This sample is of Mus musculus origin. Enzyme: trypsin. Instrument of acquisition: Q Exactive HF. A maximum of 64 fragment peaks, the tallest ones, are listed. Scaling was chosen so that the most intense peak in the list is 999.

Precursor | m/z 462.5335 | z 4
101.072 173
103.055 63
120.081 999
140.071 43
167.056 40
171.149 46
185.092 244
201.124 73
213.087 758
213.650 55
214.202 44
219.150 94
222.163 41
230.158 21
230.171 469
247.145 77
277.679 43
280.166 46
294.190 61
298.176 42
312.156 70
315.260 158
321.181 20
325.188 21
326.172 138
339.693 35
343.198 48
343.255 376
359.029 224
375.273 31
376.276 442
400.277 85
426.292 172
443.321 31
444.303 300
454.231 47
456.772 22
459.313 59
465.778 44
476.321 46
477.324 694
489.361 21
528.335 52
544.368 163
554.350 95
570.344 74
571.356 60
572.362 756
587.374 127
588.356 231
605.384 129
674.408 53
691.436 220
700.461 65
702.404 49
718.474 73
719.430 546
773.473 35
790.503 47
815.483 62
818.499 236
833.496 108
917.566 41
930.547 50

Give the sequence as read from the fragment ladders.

The precursor at m/z 462.5335 with charge 4+ has a neutral mass of 1846.105 Da.

Beginning at water plus a proton (19.018), read the y ions from the C-terminus:
y1 376.276: +357.258 = K(+229.16)
y2 477.324: +101.048 = T
y3 605.384: +128.060 = Q
y4 718.474: +113.090 = L/I
y5 833.496: +115.022 = D
y6 930.547: +97.051 = P
End of the y ladder to MH+: 916.57 = a gap of unknown composition

b ladder, read from the N-terminal end, beginning with a proton (1.007):
b1 343.255: +342.248 = L/I with the terminal +229.16
b2 444.303: +101.048 = T
b3 572.362: +128.059 = Q
b4 719.430: +147.068 = F
b5 818.499: +99.069 = V
b6 917.566: +99.067 = V

With a calculated mass of 1846.097 Da, (tmt)-ITQFVVPDLQTK(tmt) is the matched peptide. The steps do not tell L from I, so the letters chosen there are not shown by the ladders.

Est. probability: 0.99
Peak assignments: 101.072 Imm-Q | 120.081 Imm-F | 185.092 internal PD-CO | 213.087 internal PD | 219.150 internal FV-CO | 230.158 y2-H2O++ | 230.171 tag ion | 247.145 internal FV | 294.190 y3-H2O++ | 312.156 internal VPD | 315.260 a1 | 325.188 internal LQT-H2O | 326.172 internal PDL | 343.198 internal LQT | 343.255 b1 | 376.276 y1 | 426.292 b2-H2O | 444.303 b2 | 454.231 internal PDLQ | 456.772 y6-H2O++ | 459.313 y2-H2O | 465.778 y6++ | 477.324 y2 | 544.368 a3 | 554.350 b3-H2O | 572.362 b3 | 587.374 y3-H2O | 588.356 y3-NH3 | 605.384 y3 | 691.436 a4 | 700.461 y4-H2O | 702.404 y10++ | 718.474 y4 | 719.430 b4 | 790.503 a5 | 815.483 y5-H2O | 818.499 b5 | 833.496 y5 | 917.566 b6 | 930.547 y6